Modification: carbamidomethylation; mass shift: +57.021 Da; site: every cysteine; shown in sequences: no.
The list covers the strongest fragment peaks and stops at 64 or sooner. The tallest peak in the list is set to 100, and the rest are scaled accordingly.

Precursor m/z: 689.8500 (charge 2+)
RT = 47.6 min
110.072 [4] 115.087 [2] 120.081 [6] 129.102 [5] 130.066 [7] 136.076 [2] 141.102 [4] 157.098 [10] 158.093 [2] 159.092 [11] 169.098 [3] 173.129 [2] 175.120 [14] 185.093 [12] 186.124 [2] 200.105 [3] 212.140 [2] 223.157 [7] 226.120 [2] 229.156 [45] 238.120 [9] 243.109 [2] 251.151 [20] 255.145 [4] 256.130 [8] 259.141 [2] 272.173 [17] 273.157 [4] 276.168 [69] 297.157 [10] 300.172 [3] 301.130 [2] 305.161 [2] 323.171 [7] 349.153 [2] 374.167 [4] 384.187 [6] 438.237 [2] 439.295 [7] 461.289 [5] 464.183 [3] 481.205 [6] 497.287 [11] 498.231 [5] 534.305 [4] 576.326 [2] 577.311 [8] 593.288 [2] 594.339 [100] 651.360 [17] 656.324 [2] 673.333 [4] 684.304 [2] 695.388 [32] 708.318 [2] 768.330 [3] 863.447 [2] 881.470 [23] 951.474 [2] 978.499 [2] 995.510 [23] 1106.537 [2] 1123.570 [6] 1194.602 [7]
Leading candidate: SPAQNWTPPQPR
Certainty: 99%
PTMs: none
Formula: C61H91N19O18
Calculated monoisotopic mass: 1377.6789 Da
Protein: ADP-ribosylation factor GTPase-activating protein 1 (ARFGAP1, Q8N6T3)
Organism: Homo sapiens
Labelled peaks: 141.102 is internal PA-CO; 157.098 is a2; 158.093 is y1-NH3; 159.092 is immonium W; 169.098 is internal PA; 175.120 is y1; 185.093 is b2; 200.105 is internal AQ; 226.120 is internal PQ; 238.120 is b3-H2O; 243.109 is internal QN; 255.145 is y2-NH3; 256.130 is b3; 272.173 is y2; 297.157 is internal PAQ; 301.130 is internal NW; 323.171 is internal PPQ; 384.187 is b4; 481.205 is b5-NH3; 497.287 is y4; 498.231 is b5; 577.311 is y5-NH3; 594.339 is y5; 684.304 is b6; 695.388 is y6; 768.330 is b7-NH3; 863.447 is y7-H2O; 881.470 is y7; 995.510 is y8; 1106.537 is y9-NH3; 1123.570 is y9; 1194.602 is y10

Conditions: Derived from Homo sapiens. The method of fragmentation was HCD.